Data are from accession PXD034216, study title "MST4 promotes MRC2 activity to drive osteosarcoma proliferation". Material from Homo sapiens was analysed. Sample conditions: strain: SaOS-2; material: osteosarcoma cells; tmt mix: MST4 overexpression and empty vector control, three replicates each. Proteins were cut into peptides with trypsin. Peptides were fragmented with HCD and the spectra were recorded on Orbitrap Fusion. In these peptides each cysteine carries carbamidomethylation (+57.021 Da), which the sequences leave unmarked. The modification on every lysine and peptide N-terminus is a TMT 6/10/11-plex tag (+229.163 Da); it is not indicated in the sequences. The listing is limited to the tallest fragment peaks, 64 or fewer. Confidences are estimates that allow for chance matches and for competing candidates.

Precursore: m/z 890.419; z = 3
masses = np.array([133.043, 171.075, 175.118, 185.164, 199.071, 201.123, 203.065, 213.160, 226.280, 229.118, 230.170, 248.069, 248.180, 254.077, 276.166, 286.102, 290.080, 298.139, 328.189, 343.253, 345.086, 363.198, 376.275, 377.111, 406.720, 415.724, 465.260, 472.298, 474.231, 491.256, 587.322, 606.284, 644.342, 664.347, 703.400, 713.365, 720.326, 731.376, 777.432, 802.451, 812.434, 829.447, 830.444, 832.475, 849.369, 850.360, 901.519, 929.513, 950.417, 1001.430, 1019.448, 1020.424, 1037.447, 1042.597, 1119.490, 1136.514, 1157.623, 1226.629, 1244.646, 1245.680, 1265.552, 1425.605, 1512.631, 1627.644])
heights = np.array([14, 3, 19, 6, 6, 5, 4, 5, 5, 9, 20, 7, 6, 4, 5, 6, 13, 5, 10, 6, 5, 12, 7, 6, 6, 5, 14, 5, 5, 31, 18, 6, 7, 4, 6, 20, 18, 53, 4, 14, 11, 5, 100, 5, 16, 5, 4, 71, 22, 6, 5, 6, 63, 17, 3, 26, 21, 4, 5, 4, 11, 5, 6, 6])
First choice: IEDGSVVLDSCEVSTENDQSTR
Probability: 99%
Modified residues: only the fixed ones
Monoisotopic mass: 2668.2337 Da
Share of listed intensity explained: 85%
Backbone bonds with an ion: 21 of 21
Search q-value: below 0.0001
From protein: Kinesin-like protein KIF20B (KIF20B, Q96Q89)
Organism: Homo sapiens
Neutral mass: 2668.235 Da
Order taken from the database: none
Peak labels: immonium C(cam) (133.043); y1 (175.118); int. VL-CO (185.164); int. LD-CO (201.123); int. DS (203.065); int. VL (213.160); int. LD (229.118); cleaved tag (230.170); int. SC (248.069); y2 (276.166); int. CE (290.080); int. VLD (328.189); b1 (343.253); y3 (363.198); int. SCE (377.111); b2 (472.298); y4-NH3 (474.231); y4 (491.256); b3 (587.322); y5 (606.284); b4 (644.342); b5-H2O (713.365); y6 (720.326); b5 (731.376); a6 (802.451); b6-H2O (812.434); b6 (830.444); y7 (849.369); a7 (901.519); b7 (929.513); y8 (950.417); y9-NH3 (1020.424); y9 (1037.447); b8 (1042.597); y10-NH3 (1119.490); y10 (1136.514); b9 (1157.623); b10 (1244.646); y11 (1265.552); y13 (1512.631); y14 (1627.644)